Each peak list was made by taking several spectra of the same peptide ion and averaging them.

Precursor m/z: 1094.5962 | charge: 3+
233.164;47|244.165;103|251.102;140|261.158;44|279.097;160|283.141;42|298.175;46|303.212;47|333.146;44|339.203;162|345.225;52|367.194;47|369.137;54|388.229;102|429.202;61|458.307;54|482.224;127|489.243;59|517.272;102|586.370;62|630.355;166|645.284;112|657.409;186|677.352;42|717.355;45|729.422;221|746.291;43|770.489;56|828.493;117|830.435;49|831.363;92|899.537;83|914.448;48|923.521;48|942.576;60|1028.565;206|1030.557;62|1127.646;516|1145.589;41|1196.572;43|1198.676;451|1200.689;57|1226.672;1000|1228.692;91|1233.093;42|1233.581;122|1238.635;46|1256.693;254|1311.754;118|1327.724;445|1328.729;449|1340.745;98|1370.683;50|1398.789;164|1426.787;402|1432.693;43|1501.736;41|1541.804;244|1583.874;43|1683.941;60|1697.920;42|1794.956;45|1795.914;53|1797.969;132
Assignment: LSNPVRLVK[+71.0371]DYLDGVDVAEGELVVLENVR, 90%
Calculated monoisotopic mass: 3280.7667 Da | Protein's organism: Escherichia coli | Order not fixed by the main ion series: L1-D13, G14-V15, G20-L22, N27-R29
What each peak is: 388.229 y3, 429.202 internal EGEL, 517.272 y4, 630.355 y5, 729.422 y6, 828.493 y7, 1127.646 y10, 1256.693 y11, 1327.724 y12, 1328.729 y12 isotope, 1426.787 y13, 1541.804 y14, 1697.920 y16, 1795.914 y17-17

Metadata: Sampled organism(s): Escherichia coli. Fragmentation technique: HCD.